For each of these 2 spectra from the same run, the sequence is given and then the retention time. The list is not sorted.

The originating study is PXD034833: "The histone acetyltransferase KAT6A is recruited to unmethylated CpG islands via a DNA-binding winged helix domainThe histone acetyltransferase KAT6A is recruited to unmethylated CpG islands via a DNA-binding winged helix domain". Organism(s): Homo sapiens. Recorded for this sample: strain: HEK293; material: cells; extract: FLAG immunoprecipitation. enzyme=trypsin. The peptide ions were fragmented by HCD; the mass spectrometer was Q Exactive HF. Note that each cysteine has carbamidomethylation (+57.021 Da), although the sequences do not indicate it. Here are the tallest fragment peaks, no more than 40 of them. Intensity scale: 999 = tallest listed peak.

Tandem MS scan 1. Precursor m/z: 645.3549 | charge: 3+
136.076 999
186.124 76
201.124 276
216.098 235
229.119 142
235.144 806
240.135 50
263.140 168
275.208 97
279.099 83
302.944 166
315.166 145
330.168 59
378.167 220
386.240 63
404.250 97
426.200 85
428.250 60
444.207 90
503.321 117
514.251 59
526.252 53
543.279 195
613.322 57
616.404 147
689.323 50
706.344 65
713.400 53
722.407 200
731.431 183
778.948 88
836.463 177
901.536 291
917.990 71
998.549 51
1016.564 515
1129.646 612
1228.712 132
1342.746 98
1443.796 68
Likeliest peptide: VYDITNVLDGIDLVEKK
Reliability: 99%
Ion assignments: 275.208 y2 | 404.250 y3 | 503.321 y4 | 616.404 y5 | 731.431 y6 | 901.536 y8 | 1016.564 y9 | 1129.646 y10 | 1228.712 y11 | 1342.746 y12 | 1443.796 y13 | 722.407 y13^2 | 778.948 y14^2 | 836.463 y15^2 | 917.990 y16^2 | 263.140 b2 | 378.167 b3 | 706.344 b6 | 386.240 y3-18 | 998.549 y9-18 | 713.400 y13-18^2 | 689.323 b6-17 | 235.144 a2 | 201.124 internal DI-28 | 216.098 internal TN | 229.119 internal DI | 279.099 internal YD | 315.166 internal TNV | 330.168 internal DIT | 428.250 internal ITNV | 444.207 internal DITN | 136.076 imm(Y)
Elution time: 72.9 minutes

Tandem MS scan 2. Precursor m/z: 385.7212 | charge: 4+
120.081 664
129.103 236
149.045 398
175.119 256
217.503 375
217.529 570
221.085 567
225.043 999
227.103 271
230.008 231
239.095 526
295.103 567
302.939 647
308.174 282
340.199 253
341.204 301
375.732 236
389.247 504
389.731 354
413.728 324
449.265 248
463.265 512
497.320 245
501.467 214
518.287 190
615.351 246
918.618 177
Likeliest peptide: AKRPEVPFPEITR
Reliability: 99%
Ion assignments: 175.119 y1 | 389.247 y3 | 518.287 y4 | 615.351 y5 | 308.174 y5^2 | 341.204 b6^2 | 389.731 b7^2 | 463.265 b8^2 | 120.081 imm(F)
Elution time: 49.9 minutes